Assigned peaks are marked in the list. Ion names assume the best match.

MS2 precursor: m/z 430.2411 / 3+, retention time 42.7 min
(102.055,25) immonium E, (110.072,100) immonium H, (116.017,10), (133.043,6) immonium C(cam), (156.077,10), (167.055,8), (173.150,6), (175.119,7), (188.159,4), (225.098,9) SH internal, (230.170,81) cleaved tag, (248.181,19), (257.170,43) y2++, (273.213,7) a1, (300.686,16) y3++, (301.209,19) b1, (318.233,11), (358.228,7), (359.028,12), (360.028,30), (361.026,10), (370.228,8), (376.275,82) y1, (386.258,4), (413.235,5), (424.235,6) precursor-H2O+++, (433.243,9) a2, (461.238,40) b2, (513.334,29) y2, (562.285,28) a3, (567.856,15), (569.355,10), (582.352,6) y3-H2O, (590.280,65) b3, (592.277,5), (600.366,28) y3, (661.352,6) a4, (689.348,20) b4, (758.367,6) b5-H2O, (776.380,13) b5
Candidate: [+229.1629]-AC[+57.0215]EVSHK[+229.1629]
Confidence: firm, 99%
Competing matches: none
Modified residues: a TMT 6/10/11-plex tag on the N-terminus, carbamidomethylation on C2 and a TMT 6/10/11-plex tag on K7
Molecular formula: C49[13C]8H95N13[15N]2O16S
Theoretical neutral mass: 1287.7011 Da
Cleavages seen: 6 of 6
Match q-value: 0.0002
Neutral mass: 1287.701 Da
Cleavage: one end was not made by the enzyme

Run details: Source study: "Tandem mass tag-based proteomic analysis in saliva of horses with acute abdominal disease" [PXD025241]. Biological source: Equus caballus. The peptides result from digestion with trypsin. The measurements were made on Q Exactive Plus.